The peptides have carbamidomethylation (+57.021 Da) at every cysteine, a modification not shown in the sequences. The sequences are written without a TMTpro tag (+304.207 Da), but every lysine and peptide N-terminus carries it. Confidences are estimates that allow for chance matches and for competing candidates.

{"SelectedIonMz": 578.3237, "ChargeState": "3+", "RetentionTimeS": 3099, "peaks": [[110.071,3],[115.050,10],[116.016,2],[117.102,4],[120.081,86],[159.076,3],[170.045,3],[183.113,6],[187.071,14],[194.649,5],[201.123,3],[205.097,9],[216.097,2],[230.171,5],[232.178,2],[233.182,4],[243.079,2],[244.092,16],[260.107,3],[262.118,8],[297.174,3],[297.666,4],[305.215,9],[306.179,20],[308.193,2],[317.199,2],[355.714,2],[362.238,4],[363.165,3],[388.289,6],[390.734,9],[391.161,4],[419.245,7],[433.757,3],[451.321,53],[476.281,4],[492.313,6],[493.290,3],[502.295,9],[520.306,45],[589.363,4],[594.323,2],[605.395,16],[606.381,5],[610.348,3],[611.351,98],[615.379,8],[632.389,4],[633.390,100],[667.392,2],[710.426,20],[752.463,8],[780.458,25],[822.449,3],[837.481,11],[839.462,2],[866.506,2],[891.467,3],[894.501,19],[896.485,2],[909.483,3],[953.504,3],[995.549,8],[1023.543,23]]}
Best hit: GGTLFGGEVCK, probability 0.99
PTMs: only the fixed ones; Formula: C64[13C]14H127N15[15N]4O22S; Calculated monoisotopic mass: 1731.9475 Da; Matched intensity: 86%; Bond coverage: 9 of 10; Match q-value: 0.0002; Protein match: Lamina-associated polypeptide 2, isoform alpha (TMPO, P42166); Position in protein: 675-685; Taxon: Homo sapiens; Order taken from the database: G2-T3
Fragment ions:
115.050 int GG
120.081 immonium F
159.076 int GT
187.071 int GE
205.097 int FG
244.092 int GGE
260.107 int VC
262.118 int FGG
297.666 y2-NH3^2
305.215 whole tag
306.179 y2^2
355.714 y3^2
362.238 b1
391.161 int FGGE
451.321 y1
492.313 a3
502.295 b3-H2O
520.306 b3
594.323 y2-NH3
605.395 a4
611.351 y2
615.379 b4-H2O
633.390 b4
710.426 y3
752.463 a5
780.458 b5
837.481 b6
839.462 y4
866.506 a7
894.501 b7
896.485 y5
953.504 y6
995.549 a8
1023.543 b8

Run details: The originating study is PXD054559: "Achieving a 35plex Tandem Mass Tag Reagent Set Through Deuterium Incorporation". The biological source of the sample is Homo sapiens. Digestion enzyme: trypsin. Fragmentation technique: HCD.